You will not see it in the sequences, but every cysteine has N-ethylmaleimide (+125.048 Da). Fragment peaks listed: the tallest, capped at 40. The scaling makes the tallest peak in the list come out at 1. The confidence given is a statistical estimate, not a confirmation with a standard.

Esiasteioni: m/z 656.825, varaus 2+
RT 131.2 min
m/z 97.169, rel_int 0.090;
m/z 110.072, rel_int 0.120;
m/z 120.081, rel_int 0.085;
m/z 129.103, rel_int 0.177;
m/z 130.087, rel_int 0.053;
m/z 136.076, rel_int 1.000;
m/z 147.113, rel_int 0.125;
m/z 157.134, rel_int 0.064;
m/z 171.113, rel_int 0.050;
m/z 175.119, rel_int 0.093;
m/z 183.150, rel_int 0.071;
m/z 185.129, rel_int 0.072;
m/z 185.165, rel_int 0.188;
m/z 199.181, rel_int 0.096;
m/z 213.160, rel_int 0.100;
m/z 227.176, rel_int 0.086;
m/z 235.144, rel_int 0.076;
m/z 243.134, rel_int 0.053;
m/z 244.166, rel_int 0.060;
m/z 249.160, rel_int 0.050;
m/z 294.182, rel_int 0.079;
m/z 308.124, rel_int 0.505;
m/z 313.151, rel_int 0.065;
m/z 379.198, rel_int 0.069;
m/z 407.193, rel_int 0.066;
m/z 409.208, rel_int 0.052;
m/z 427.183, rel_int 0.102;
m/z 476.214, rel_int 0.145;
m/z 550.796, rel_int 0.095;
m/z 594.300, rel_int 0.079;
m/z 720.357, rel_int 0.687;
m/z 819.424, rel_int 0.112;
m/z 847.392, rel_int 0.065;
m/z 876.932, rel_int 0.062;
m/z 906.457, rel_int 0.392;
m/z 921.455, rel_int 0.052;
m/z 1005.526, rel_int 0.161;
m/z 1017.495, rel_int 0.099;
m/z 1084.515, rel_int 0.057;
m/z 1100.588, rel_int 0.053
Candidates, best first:
1) SGYVSVPVDDFK: 0.99
PTMs: none
Theoretical neutral mass: 1311.6347 Da
Intensity explained: 67%
Backbone bonds with an ion: 7 of 11
Taxon: Drosophila melanogaster
Order taken from the database: S1-Y3, P7-D9
Fragment annotation:
147.113 y1+
294.182 y2+
409.208 y3+
720.357 y6+
819.424 y7+
906.457 y8+
1005.526 y9+
308.124 b3+
407.193 b4+
129.103 y1-H2O+
130.087 y1-NH3+
476.214 b5-H2O+
379.198 a4+
427.183 int(PVDD)
120.081 imm(F)
136.076 imm(Y)

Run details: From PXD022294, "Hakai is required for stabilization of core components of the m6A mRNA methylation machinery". Derived from Drosophila melanogaster. The sample: strain: S2R+; material: cells; genotype: control knockdown (lacZ dsRNA). Protein cleavage by trypsin. Instrument: Q Exactive Plus (fragmentation by HCD).